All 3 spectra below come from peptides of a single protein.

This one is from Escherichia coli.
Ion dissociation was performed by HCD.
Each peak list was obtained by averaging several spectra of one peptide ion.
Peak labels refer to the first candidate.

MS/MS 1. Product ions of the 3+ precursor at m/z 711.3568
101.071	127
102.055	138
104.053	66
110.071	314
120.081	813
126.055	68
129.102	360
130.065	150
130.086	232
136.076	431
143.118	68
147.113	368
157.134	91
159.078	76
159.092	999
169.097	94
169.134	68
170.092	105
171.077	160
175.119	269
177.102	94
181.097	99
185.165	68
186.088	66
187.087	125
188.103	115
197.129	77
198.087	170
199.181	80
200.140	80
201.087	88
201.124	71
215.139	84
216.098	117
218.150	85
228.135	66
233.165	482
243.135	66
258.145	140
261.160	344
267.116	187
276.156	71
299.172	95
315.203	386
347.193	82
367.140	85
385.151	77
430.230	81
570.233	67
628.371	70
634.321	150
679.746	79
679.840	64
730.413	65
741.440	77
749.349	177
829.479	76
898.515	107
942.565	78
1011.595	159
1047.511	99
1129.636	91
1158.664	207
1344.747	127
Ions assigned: 147.113 -> y1+, 276.156 -> y2+, 347.193 -> y3+, 628.371 -> y6+, 898.515 -> y8+, 1011.595 -> y9+, 1158.664 -> y10+, 1344.747 -> y11+, 216.098 -> b2+, 129.102 -> y1-H2O+, 130.086 -> y1-NH3+, 258.145 -> y2-H2O+, 198.087 -> b2-H2O+, 385.151 -> b3-NH3+, 570.233 -> b5-H2O+, 101.071 -> a1+, 188.103 -> a2+, 169.097 -> PA internal, 200.140 -> LN-CO internal, 201.087 -> AE internal, 228.135 -> LN internal, 233.165 -> FL-CO internal, 261.160 -> FL internal, 102.055 -> imm. E, 120.081 -> imm. F, 159.092 -> imm. W
Putative IDs:
- QSWADAEWFLNRPALAEK [confident]

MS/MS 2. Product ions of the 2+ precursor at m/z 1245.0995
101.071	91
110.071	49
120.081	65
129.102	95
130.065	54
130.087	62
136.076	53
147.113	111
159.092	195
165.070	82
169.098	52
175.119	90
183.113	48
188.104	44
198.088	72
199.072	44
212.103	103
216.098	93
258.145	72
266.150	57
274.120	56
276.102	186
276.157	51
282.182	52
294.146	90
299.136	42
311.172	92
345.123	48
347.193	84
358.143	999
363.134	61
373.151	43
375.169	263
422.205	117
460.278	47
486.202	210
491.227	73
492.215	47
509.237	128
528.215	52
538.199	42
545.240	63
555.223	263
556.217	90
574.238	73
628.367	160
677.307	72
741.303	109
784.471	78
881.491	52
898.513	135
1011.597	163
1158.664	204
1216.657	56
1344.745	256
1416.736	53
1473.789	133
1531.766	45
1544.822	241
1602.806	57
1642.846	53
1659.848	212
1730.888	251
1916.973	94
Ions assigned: 147.113 -> y1+, 276.157 -> y2+, 347.193 -> y3+, 460.278 -> y4+, 628.367 -> y6+, 784.471 -> y7+, 898.513 -> y8+, 1011.597 -> y9+, 1158.664 -> y10+, 1344.745 -> y11+, 1473.789 -> y12+, 1544.822 -> y13+, 1659.848 -> y14+, 1730.888 -> y15+, 1916.973 -> y16+, 358.143 -> b3+, 486.202 -> b4+, 129.102 -> y1-H2O+, 130.087 -> y1-NH3+, 258.145 -> y2-H2O+, 881.491 -> y8-NH3+, 294.146 -> b3-CH4SO+, 422.205 -> b4-CH4SO+, 509.237 -> b5-CH4SO+, 555.223 -> b5-H2O+, 741.303 -> b6-H2O+, 183.113 -> a2+, 169.098 -> PA internal, 188.104 -> QS-CO internal, 198.088 -> QS-H2O internal, 216.098 -> QS internal, 274.120 -> SW internal, 276.102 -> M[Oxidation]Q internal, 282.182 -> PAL internal, 345.123 -> M[Oxidation]QS-H2O internal, 363.134 -> M[Oxidation]QS internal, 373.151 -> WAD internal, 375.169 -> VM[Oxidation]Q internal, 101.071 -> imm. Q, 120.081 -> imm. F, 159.092 -> imm. W, 556.217 -> b5-H2O+ isotope
Putative IDs:
- Q[Gln->pyro-Glu]VM[Oxidation]QSWADAEWFLNRPALAEK [confident]

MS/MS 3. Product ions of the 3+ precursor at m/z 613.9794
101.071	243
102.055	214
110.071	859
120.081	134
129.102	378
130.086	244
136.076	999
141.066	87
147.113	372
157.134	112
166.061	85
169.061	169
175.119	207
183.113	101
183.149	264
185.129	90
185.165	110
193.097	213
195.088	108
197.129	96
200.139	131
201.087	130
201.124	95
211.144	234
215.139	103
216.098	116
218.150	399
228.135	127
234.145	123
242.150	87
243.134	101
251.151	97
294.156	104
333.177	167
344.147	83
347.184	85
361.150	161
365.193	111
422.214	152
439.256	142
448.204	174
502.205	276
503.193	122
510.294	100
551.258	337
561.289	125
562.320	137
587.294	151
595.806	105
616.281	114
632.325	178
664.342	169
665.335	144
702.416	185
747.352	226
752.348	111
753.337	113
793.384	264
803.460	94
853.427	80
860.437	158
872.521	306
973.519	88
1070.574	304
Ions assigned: 147.113 -> y1+, 218.150 -> y2+, 333.177 -> y3+, 448.204 -> y4+, 561.289 -> y5+, 632.325 -> y6+, 747.352 -> y7+, 860.437 -> y8+, 973.519 -> y9+, 1070.574 -> y10+, 129.102 -> y1-H2O+, 130.086 -> y1-NH3+, 200.139 -> y2-H2O+, 201.124 -> y2-NH3+, 169.061 -> b2-NH3+, 502.205 -> b5-H2O+, 503.193 -> b5-NH3+, 752.348 -> b7-H2O+, 753.337 -> b7-NH3+, 595.806 -> b11-H2O++, 101.071 -> a1+, 157.134 -> AL-CO internal, 183.149 -> PL-CO internal, 185.129 -> AL internal, 211.144 -> PL internal, 228.135 -> NI internal, 251.151 -> IH internal, 344.147 -> LDD internal, 365.193 -> NIH internal, 439.256 -> PLID internal, 510.294 -> PLIDA internal, 110.071 -> imm. H, 136.076 -> imm. Y
Putative IDs:
- QGGYNIHPLIDALDDAK [confident]

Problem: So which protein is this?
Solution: Aconitate hydratase B (acnB, P36683).

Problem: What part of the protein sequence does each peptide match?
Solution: QGGYNIHPLIDALDDAK (94-110), QVMQSWADAEWFLNRPALAEK (145-165), QSWADAEWFLNRPALAEK (148-165).

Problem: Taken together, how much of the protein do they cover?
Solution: 38/865 residues (4%).